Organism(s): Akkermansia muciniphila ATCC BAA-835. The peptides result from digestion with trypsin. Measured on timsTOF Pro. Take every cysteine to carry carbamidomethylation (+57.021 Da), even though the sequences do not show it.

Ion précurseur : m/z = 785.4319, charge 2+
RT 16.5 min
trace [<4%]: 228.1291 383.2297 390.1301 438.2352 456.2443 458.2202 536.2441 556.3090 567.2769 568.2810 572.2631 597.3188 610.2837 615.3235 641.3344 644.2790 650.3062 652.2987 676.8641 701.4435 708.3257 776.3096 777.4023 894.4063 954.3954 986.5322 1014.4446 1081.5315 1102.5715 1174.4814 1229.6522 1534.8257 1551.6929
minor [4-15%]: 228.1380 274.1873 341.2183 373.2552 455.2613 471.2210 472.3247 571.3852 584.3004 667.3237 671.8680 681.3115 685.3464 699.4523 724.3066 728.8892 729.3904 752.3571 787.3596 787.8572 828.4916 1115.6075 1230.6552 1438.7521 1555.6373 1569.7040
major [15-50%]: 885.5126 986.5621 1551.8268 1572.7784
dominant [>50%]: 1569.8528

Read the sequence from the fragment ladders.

A precursor at m/z 785.4319 with charge 2+ means a neutral mass of 1568.849 Da.

The y series goes from the C-terminus, and its starting value is water plus a proton (19.018):
y2 274.1873: +255.1695 = tentatively R + V, order unknown
y3 373.2552: +99.0679 = V
y4 472.3247: +99.0695 = V
y5 571.3852: +99.0605 = V
y6 699.4523: +128.0671 = Q
y7 828.4916: +129.0393 = E
y8 885.5126: +57.0210 = G
y9 986.5621: +101.0495 = T
y10 1115.6075: +129.0454 = E
y11 1229.6522: +114.0447 = N
What is left from the last y ion to MH+: 340.20 = residues left unassigned

The b ladder begins at 1.007 (a proton) and is read from the N-terminus:
b2 228.1380: +227.1307 = tentatively A + R, or L/I + N, or Q + V, order unknown
b3 341.2183: +113.0803 = L/I
b4 455.2613: +114.0430 = N
b5 584.3004: +129.0391 = E
b6 685.3464: +101.0460 = T

Result: [gap 227.1307]LNETGEQVVV[gap 255.1695], incomplete where a mass is shown. L is written for L/I.

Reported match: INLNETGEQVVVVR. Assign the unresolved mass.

Gap 227.1307 -> IN (227.127)
Gap 255.1695 -> VR (255.170)
Calculated mass 1568.852 Da; observed 1568.849 Da.

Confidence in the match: secure
Fragment annotation: b2 at 228.14 | y2 at 274.19 | b3 at 341.22 | y3 at 373.26 | b4-NH3 at 438.24 | b4 at 455.26 | internal EQVV at 456.24 | internal NLNE at 471.22 | y4 at 472.32 | a5 at 556.31 | b5-NH3 at 567.28 | y5 at 571.39 | b5 at 584.30 | y11^2 at 615.32 | y12^2 at 671.87 | b6 at 685.35 | y6 at 699.45 | y13^2 at 728.89 | y13^2 isotope at 729.39 | y7 at 828.49 | y8 at 885.51 | y9 at 986.56 | y10 at 1115.61 | y11 at 1229.65 | y11 isotope at 1230.66 | y13-H2O at 1438.75 | parent at 1569.85